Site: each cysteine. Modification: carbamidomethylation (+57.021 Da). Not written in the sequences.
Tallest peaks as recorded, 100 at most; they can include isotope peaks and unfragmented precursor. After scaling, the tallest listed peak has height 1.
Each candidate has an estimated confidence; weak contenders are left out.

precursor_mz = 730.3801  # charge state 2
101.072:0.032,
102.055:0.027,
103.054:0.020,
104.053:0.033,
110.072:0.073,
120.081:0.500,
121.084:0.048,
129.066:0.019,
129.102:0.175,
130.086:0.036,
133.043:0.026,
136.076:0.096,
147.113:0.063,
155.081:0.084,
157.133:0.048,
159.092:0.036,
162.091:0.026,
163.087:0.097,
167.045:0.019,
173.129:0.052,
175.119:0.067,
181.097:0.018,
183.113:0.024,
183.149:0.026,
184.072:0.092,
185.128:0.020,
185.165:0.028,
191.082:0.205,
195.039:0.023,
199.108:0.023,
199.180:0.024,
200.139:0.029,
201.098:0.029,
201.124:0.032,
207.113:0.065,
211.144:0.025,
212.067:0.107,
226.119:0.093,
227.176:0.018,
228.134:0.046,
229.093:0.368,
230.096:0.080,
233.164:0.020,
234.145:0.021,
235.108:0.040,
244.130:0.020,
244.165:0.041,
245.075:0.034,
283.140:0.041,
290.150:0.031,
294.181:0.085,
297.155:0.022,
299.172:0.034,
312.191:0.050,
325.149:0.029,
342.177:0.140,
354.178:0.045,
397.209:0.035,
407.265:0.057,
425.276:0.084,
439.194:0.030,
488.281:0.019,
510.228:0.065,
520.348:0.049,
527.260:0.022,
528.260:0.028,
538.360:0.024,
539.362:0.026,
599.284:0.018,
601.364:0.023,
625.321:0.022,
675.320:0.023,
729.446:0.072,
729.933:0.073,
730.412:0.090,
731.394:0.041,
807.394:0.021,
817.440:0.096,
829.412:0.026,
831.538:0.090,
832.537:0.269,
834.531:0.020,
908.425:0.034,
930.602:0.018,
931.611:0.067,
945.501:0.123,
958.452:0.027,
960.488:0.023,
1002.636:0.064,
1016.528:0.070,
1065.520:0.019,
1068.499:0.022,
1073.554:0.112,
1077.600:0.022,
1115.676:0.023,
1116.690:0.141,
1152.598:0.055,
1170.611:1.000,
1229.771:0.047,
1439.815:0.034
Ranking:
#1 [Carbamyl]-FVPGAGASEIELAR (0.90)
Elemental formula: C64H102N18O21
Calculated mass: 1458.7467 Da
Error: -0.7 ppm
Intensity explained: 39%
Neutral mass: 1458.746 Da
Stretches of unproven order: G6-A7, S8-E9, E11-A13
Explained peaks: 102.06 is E immonium | 120.08 is F immonium | 121.08 is F immonium 13C | 163.09 is a1 | 175.12 is y1 | 191.08 is b1 | 226.12 is int. PGA | 283.14 is int. PGAG | 290.15 is b2 | 354.18 is int. PGAGA | 488.28 is y4 | 601.36 is y5 | 817.44 is y7 | 945.50 is y9 | 1016.53 is y10 | 1073.55 is y11 | 1152.60 is y12-H2O | 1170.61 is y12

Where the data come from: Species sampled: Nematostella vectensis. Proteolytic enzyme: trypsin. Instrument: Q Exactive. Processing: isotope clusters collapsed and converted to charge 1; other peaks left as measured.